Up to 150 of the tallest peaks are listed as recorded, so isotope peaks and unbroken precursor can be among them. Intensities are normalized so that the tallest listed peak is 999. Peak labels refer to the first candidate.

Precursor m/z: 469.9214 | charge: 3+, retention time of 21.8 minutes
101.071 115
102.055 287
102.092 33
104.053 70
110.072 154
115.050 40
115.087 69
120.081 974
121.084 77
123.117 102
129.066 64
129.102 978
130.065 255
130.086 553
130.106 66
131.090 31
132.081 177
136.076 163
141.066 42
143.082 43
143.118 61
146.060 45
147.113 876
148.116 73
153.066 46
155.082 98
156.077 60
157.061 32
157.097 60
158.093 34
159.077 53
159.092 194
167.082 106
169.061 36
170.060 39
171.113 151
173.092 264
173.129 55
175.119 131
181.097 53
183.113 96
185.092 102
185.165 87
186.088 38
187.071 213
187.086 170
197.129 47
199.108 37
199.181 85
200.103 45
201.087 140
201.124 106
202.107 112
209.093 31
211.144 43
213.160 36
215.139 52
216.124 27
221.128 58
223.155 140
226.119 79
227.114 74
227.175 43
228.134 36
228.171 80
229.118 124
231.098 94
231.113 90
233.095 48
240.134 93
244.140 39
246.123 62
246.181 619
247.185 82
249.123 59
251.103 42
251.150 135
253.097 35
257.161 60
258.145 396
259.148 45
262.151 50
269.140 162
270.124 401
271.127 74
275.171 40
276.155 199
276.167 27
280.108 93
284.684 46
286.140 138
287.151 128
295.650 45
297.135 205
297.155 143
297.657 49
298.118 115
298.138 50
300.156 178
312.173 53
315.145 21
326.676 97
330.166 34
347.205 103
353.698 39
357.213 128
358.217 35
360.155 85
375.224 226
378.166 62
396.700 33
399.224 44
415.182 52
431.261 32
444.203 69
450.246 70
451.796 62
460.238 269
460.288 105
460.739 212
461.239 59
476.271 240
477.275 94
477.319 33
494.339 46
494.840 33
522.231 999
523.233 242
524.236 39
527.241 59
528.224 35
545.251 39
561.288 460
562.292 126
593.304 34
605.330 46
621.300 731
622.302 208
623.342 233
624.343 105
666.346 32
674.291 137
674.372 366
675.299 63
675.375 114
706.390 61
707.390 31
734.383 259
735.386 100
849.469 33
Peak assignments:
* 102.055 = immonium E
* 129.102 = y1-H2O
* 130.086 = y1-NH3
* 130.106 = y1-H2O iso1
* 131.090 = y1-NH3 iso1
* 136.076 = immonium Y
* 147.113 = y1
* 148.116 = y1 iso1
* 227.114 = b2-NH3
* 244.140 = b2
* 258.145 = y2-H2O
* 259.148 = y2-H2O iso1
* 276.155 = y2
* 286.140 = internal-GEV
* 300.156 = internal-LGE
* 357.213 = y3-H2O
* 358.217 = y3-H2O iso1
* 375.224 = y3
* 378.166 = internal-YDV
* 399.224 = internal-LGEV
* 415.182 = internal-GEVE
* 522.231 = b4
* 523.233 = b4 iso1
* 524.236 = b4 iso2
* 561.288 = y5
* 562.292 = y5 iso1
* 593.304 = a5
* 621.300 = b5
* 622.302 = b5 iso1
* 674.372 = y6
* 675.375 = y6 iso1
* 706.390 = a6
* 707.390 = a6 iso1
* 734.383 = b6
* 735.386 = b6 iso1
Shortlist:
  SRYDVILGEVEK (99%)
Formula: C62H102N16O21 | Calculated monoisotopic mass: 1406.7405 Da | Precursor mass error: +1.3 ppm | Intensity explained: 43% | Neutral mass: 1406.742 Da | Residues whose order the peaks leave open: S1-R2, Y3-D4, G8-E9

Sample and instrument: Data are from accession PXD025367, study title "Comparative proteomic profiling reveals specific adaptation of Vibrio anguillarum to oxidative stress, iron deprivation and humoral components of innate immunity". Species of origin: Vibrio anguillarum. Protease used: trypsin. The peptide ions were fragmented by HCD; the mass spectrometer was Q Exactive.